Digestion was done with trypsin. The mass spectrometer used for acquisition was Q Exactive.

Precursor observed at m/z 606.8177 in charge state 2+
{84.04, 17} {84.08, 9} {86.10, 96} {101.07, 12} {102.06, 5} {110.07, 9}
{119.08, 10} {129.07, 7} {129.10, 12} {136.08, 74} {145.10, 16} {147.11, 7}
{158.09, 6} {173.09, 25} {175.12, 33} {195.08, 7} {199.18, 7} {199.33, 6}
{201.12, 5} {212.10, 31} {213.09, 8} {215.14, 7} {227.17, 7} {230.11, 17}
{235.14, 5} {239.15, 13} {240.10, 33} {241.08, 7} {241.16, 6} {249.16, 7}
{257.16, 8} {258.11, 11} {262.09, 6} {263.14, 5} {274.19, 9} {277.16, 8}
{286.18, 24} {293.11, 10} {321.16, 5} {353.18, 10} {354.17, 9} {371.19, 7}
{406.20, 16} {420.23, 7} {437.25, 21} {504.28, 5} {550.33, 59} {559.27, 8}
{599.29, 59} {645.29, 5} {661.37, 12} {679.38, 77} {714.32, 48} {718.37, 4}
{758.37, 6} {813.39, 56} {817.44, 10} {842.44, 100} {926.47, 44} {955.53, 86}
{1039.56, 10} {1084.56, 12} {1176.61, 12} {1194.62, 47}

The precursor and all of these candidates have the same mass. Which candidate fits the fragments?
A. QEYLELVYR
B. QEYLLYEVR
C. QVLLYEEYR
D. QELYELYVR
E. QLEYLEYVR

Best fit: D
b and y ions with a match: 7 for A, 6 for B, 2 for C, 10 for D and 7 for E.

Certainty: 0.99
Interpreted peaks: 84.04 (Imm-E-18), 86.10 (Imm-L/I), 101.07 (a1), 102.06 (Imm-E), 136.08 (Imm-Y), 158.09 (y1-17), 175.12 (y1), 230.11 (a2), 235.14 (int YV-28), 240.10 (b2-18), 241.08 (b2-17), 249.16 (int LY-28), 257.16 (y2-17), 258.11 (b2), 263.14 (int YV), 274.19 (y2), 277.16 (int LY), 293.11 (int YE), 353.18 (b3-18), 354.17 (b3-17), 371.19 (b3), 406.20 (int ELY), 420.23 (y3-17), 437.25 (y3), 550.33 (y4), 645.29 (b5-18), 661.37 (y5-18), 679.38 (y5), 758.37 (b6-18), 842.44 (y6), 955.53 (y7), 1084.56 (y8)